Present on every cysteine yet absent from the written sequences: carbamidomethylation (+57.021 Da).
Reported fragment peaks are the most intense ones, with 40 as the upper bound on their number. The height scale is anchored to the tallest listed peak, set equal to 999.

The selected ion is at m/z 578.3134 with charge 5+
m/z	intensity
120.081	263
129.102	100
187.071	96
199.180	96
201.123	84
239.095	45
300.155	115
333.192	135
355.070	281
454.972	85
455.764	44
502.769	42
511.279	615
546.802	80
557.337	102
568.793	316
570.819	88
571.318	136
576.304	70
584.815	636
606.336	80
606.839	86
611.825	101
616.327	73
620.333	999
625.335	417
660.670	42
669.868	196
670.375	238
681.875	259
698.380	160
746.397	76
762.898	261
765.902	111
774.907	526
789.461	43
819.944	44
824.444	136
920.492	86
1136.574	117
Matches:
#1 SAKRHLAEQFAVGEIITDMAKKEWK at M+1 (prob. 90%)
PTMs: none | Explained intensity: 82% | Cleavages seen: 10 of 24 | Source protein: Serine/threonine-protein kinase VRK1 (VRK1, Q99986) | Position in protein: 14-38 | Taxon: Homo sapiens
Peak assignments:
* 333.192 = y2+
* 789.461 = y6+
* 1136.574 = y9+
* 568.793 = y9++
* 625.335 = y10++
* 681.875 = y11++
* 746.397 = y12++
* 774.907 = y13++
* 824.444 = y14++
* 511.279 = b9++
* 584.815 = b10++
* 620.333 = b11++
* 669.868 = b12++
* 698.380 = b13++
* 762.898 = b14++
* 129.102 = y1-H2O+
* 616.327 = y10-H2O++
* 765.902 = y13-H2O++
* 502.769 = b9-NH3++
* 576.304 = b10-NH3++
* 611.825 = b11-NH3++
* 187.071 = int GE
* 300.155 = int GEI
* 120.081 = imm. F
* 670.375 = b12++ 13C

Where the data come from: The specimen is from Homo sapiens. Fragmentation by HCD.